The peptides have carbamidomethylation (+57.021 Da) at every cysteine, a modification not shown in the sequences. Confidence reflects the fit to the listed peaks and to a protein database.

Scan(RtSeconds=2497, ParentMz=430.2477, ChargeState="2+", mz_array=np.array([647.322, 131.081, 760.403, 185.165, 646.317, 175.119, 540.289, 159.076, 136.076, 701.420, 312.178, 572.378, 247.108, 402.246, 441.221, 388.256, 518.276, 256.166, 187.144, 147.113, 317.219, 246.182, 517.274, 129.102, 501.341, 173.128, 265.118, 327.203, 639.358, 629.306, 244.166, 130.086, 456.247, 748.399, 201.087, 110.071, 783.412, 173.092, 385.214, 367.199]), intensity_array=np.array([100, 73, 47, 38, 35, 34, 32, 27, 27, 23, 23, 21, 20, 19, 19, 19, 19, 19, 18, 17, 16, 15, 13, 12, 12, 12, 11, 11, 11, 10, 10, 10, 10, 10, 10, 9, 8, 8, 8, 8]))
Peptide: SAEALAAVK [near certain]
Modified residues: none
Formula: C37H66N10O13
Precursor mass error: -0.3 ppm
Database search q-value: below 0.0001
Taxon: Mycobacterium tuberculosis
Residues whose order the peaks leave open: S1-A2
Fragment annotation: 129.102 y1-H2O, 130.086 y1-NH3, 131.081 a2, 147.113 y1, 159.076 b2, 246.182 y2, 256.166 internal ALA, 317.219 y3, 327.203 internal ALAA, 388.256 y4, 501.341 y5, 572.378 y6, 701.420 y7
Further peaks fit a co-eluting peptide: EYVDGSVVEHR, 3+, precursor 430.54. Ions: 175.119 y1, 312.178 y2, 441.221 y3, 540.289 y4, 639.358 y5, 783.412 y7

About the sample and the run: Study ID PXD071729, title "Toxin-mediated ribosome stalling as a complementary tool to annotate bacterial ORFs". Sample species: Mycobacterium tuberculosis H37Rv. Cleavage enzyme: trypsin. These spectra were measured on Orbitrap Eclipse.